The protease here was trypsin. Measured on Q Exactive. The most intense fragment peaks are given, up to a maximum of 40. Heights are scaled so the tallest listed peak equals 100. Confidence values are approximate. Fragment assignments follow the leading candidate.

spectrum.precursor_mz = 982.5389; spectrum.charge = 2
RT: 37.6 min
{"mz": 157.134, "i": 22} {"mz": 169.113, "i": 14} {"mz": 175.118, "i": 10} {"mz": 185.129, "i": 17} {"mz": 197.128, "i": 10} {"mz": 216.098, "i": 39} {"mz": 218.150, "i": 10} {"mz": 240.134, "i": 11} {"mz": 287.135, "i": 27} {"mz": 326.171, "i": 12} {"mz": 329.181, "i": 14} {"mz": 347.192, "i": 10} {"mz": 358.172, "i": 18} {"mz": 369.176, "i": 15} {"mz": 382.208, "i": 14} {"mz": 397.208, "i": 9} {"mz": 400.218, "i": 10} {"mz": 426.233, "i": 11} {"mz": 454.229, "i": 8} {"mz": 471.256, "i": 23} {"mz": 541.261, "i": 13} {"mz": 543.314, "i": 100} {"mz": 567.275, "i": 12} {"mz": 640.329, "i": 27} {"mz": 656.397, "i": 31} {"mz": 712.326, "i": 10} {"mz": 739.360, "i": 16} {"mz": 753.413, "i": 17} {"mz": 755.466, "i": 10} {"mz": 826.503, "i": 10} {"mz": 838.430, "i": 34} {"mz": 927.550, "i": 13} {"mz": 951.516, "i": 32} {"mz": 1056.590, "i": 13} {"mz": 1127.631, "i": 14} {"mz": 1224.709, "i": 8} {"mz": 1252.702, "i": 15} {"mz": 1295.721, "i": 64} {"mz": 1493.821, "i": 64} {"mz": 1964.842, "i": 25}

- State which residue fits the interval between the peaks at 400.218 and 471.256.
  The distance between the peaks is 71.038, which fits the residue mass of alanine (A), 71.037.

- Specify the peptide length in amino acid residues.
  20 residues.

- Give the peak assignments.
  y(2) = 218.150 | y(3) = 347.192 | y(5) = 543.314 | y(6) = 656.397 | y(7) = 755.466 | y(8) = 826.503 | y(9) = 927.550 | y(10) = 1056.590 | y(11) = 1127.631 | y(13) = 1295.721 | y(15) = 1493.821 | b(2) = 185.129 | b(4) = 400.218 | b(5) = 471.256 | y(3)-18 = 329.181 | b(4)-18 = 382.208 | b(5)-17 = 454.229 | a(2) = 157.134 | internal-PV = 197.128 | internal-SQ = 216.098 | internal-PAA = 240.134 | internal-SQA = 287.135 | internal-PVE = 326.171 | internal-PAAE = 369.176 | internal-PVEA = 397.208 | internal-PAAETA = 541.261 | internal-PTPAAE = 567.275

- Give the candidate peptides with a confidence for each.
  AISQAPTPAAETAVIPVEAK
Estimated confidence: 99%

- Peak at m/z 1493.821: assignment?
  m/z 1493.821 is y(15): the last 15 residues (PTPAAETAVIPVEAK), charge 1+.